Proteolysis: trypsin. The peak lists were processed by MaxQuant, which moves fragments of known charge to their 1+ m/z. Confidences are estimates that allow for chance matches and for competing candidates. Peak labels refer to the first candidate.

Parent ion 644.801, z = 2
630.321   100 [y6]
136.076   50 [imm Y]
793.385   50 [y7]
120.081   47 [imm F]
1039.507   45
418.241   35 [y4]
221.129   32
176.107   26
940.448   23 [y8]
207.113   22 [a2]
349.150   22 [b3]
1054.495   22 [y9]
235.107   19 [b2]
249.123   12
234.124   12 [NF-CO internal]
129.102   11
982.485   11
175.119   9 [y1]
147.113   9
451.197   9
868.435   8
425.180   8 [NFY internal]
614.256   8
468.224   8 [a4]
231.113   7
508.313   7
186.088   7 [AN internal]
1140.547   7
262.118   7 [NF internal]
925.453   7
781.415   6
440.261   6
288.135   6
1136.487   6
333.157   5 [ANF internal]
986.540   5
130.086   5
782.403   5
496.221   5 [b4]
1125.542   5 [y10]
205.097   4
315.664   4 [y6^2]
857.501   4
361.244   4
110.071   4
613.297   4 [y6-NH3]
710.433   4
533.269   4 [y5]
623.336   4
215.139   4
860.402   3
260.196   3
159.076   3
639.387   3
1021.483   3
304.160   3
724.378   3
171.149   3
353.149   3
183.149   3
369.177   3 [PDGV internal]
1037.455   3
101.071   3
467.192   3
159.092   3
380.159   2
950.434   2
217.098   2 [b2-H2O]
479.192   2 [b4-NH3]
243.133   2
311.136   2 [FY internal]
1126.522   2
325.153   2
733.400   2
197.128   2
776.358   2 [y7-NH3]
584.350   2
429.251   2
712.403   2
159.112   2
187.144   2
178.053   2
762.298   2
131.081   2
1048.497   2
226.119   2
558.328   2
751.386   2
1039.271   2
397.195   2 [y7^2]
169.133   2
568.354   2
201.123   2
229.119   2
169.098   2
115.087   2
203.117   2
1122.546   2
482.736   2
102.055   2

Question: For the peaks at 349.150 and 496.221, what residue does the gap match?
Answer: Observed difference: 147.071. Matching residue: phenylalanine (F). Residue mass: 147.068.

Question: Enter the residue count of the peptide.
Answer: Residues: 11.

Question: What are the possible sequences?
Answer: YANFYPDGVSR
P(correct): 99%

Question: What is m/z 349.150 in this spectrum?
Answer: At m/z 349.150 the ion is b3, which denotes the first 3 residues (YAN), charge 1+.

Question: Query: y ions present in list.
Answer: y1, y4, y5, y6, y7, y8, y9 and y10.